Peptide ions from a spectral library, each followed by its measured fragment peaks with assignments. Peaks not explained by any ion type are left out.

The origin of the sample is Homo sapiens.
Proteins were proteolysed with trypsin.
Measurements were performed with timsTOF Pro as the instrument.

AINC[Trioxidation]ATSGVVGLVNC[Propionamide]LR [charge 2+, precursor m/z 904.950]
299.177:14.6 b3 / 450.173:23.2 b4 / 521.201:23.2 b5
576.292:77.4 y4 / 622.255:21.2 b6 / 675.363:39.4 y5
691.281:32.7 b7-H2O / 788.444:17.9 y6 / 804.381:16.8 y15-NH3++
828.451:18.2 y7-NH3 / 845.466:100.0 y7 / 848.352:15.6 b9-NH3
896.443:26.5 p-NH3++ / 944.532:70.9 y8 / 1134.547:14.6 b12
Match confidence: 85%

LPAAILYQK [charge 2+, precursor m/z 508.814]
275.173:8.9 y2 / 353.218:16.7 b4 / 403.747:5.2 y7++
405.214:5.3 int(LYQ) / 421.205:6.5 y3-NH3 / 438.235:38.6 y3
452.269:59.2 y8++ / 466.301:40.4 b5 / 534.294:14.3 y4-NH3
551.320:59.3 y4 / 579.381:7.0 b6 / 629.364:22.8 int(PAAILY)
664.402:45.1 y5 / 735.444:66.1 y6 / 806.474:100.0 y7
903.530:32.8 y8
Match confidence: 99%

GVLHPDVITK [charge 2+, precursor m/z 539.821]
213.085:3.6 int(PD) / 248.162:11.5 y2 / 251.151:10.6 int(LH)
312.157:25.6 int(PDV) / 361.246:5.0 y3 / 379.245:18.3 a4
405.229:17.4 y7++ / 407.242:34.9 b4 / 425.242:6.9 int(PDVI)
449.215:11.1 int(HPDV) / 460.313:19.3 y4 / 530.811:2.7 p-H2O++
575.339:4.3 y5 / 619.320:16.9 b6 / 654.378:6.3 y6-H2O
672.393:100.0 y6 / 690.394:21.7 a7 / 718.388:32.4 b7
791.439:11.7 y7-H2O / 809.453:23.8 y7 / 831.470:29.3 b8
904.526:3.9 y8-H2O / 914.510:5.0 b9-H2O / 922.540:6.9 y8
Match confidence: 99%